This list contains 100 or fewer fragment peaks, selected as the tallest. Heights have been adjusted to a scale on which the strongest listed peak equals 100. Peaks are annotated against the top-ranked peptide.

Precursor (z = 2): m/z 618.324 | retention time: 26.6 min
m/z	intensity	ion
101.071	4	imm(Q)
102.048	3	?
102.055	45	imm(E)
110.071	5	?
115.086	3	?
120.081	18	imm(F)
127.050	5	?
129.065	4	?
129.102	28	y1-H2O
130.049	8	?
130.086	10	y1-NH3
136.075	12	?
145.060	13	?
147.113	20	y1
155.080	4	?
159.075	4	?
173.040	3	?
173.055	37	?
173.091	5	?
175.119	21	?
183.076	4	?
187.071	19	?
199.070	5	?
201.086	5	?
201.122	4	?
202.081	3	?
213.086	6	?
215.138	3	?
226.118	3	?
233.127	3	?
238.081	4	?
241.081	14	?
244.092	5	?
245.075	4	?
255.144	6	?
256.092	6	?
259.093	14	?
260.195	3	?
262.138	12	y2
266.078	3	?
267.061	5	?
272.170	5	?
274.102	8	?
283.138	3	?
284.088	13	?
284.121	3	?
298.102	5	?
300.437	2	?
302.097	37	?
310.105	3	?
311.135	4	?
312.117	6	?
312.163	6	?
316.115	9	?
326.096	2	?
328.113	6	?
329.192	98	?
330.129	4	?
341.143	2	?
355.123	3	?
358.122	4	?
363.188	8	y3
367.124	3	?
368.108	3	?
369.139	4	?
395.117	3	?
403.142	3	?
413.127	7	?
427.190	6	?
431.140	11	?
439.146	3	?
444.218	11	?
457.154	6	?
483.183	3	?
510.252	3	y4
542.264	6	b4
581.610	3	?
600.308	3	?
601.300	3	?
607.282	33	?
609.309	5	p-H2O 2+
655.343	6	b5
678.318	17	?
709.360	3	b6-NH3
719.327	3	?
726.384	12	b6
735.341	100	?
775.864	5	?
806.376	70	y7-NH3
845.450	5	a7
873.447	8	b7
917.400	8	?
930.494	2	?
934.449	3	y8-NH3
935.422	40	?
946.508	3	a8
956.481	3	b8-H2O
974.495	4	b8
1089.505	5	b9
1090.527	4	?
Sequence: RQQEIAFTDK
Chance of being right: 90%
Modified residues: none
Molecular formula: C53H86N16O18
Monoisotopic mass: 1234.6306 Da
Matched intensity: 27%
Backbone bonds with an ion: 6 of 9
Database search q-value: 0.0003
Precursor neutral mass: 1234.633 Da
Apparently also in the isolation window: DGEEAGAYDGPR, charge 2, m/z 618.76; its peaks: b2 173.055, y1 175.119, y2 272.170, b3 302.097, y3 329.192, b4 431.140, y4 444.218, y5 607.282, y6 678.318, y7 735.341

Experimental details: Digested with trypsin. What were the spectra measured on? Q Exactive HF.